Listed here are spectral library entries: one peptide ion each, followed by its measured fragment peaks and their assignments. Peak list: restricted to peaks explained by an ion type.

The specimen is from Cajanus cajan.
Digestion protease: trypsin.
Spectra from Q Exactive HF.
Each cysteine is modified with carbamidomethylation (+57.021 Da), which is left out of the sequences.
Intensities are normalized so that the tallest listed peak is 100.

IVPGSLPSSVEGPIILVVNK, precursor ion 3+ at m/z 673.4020
{185.165, 100} <a2>;
{685.459, 82} <y6>;
{360.224, 82} <y3>;
{459.294, 69} <y4>;
{261.156, 68} <y2>;
{183.150, 58} <int(LP-CO)>;
{572.376, 58} <y5>;
{952.619, 57} <y9>;
{355.197, 52} <int(PGSL)>;
{242.114, 49} <int(PGS)>;
{213.160, 41} <b2>;
{155.082, 37} <int(PG)>;
{895.607, 29} <y8>;
{1081.665, 21} <y10>;
{224.103, 19} <int(PGS-H2O)>;
{211.144, 19} <int(LP)>;
{268.165, 18} <int(GPI)>;
{1451.854, 16} <y14>;
{326.245, 15} <int(ILV)>
Assignment confidence: 0.99

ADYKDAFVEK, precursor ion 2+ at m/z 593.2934
{136.076, 100} <immonium Y>;
{708.356, 84} <y6>;
{147.113, 57} <y1>;
{334.139, 49} <int(DAF)>;
{258.145, 49} <y2-H2O>;
{836.451, 41} <y7>;
{130.086, 39} <y1-NH3>;
{276.155, 26} <y2>;
{292.165, 23} <int(YK)>;
{500.259, 22} <y8^2>;
{375.222, 22} <y3>;
{811.359, 17} <b7>;
{664.293, 16} <b6>;
{433.208, 16} <int(DAFV)>;
{187.071, 15} <b2>;
{522.292, 15} <y4>;
{575.318, 14} <y5-H2O>;
{159.076, 13} <a2>;
{418.728, 13} <y7^2>;
{690.346, 12} <y6-H2O>;
{999.513, 11} <y8>;
{910.429, 10} <b8>;
{247.143, 9} <int(FV)>;
{407.192, 6} <int(DYK)>;
{478.229, 5} <b4>;
{462.235, 5} <int(KDAF)>;
{575.245, 4} <b5-H2O>;
{410.216, 4} <y7-NH3^2>;
{244.129, 4} <int(KD)>
Assignment confidence: 0.99

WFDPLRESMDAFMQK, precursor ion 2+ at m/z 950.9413
{1277.565, 100} <b10>;
{258.145, 97} <y2-NH3>;
{1348.595, 82} <b11>;
{257.160, 76} <y2-H2O>;
{726.857, 65} <y12^2>;
{159.092, 64} <immonium W>;
{1626.704, 60} <b13>;
{1496.664, 57} <b12 13C>;
{1467.677, 56} <a12>;
{1598.715, 52} <a13>;
{1495.664, 51} <b12>;
{260.106, 51} <int(MQ)>;
{147.113, 49} <y1>;
{406.212, 45} <y3>;
{130.086, 44} <y1-NH3>;
{306.160, 40} <a2>;
{275.171, 35} <y2>;
{624.320, 33} <y5>;
{553.280, 22} <y4>;
{1453.696, 21} <y12 13C>;
{1452.705, 20} <y12>;
{718.339, 17} <y12-NH3^2>;
{1162.529, 16} <b9>;
{639.287, 14} <b10^2>;
{1134.544, 14} <a9>;
{942.421, 12} <precursor-NH3^2>
Assignment confidence: 0.99